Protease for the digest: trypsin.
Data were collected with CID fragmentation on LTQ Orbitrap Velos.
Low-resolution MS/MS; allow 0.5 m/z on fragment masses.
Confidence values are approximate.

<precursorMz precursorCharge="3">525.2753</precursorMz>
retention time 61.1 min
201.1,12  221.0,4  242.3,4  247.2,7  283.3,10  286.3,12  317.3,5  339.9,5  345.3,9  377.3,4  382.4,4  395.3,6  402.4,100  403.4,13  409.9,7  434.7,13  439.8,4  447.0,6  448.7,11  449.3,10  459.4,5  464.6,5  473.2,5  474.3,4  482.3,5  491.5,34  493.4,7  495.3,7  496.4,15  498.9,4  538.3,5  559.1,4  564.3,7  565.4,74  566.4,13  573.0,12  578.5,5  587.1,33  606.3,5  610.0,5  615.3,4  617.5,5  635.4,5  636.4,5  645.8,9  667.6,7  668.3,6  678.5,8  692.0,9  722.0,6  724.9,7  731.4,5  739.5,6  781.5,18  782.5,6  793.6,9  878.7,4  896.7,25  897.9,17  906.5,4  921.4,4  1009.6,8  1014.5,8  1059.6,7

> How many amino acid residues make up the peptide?
Number of residues: 14.

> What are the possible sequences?
SGRFYGLDLYGGLR
Posterior probability: 99%

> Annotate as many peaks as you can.
b3-H2O or y5++ at 283.3, y6++ at 339.9, y3 at 345.3, y4 at 402.4, y4 13C at 403.4, b8++ at 448.7, y9++ at 482.3, b9-H2O++ or y13+++ at 496.4, y5 at 565.4, y5 13C at 566.4, b10++ at 587.1, b6 at 668.3, y6 at 678.5, b7 at 781.5, b7 13C at 782.5, y7 at 793.6, b8 at 896.7, b9 at 1009.6

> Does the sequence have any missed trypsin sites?
1, after R3.

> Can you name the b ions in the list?
b6, b7, b8, b9 and b10.

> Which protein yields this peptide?
Acrosin-binding protein (ACRBP, Q29016), residues 421 to 434; number of other genes with the same peptide: 1.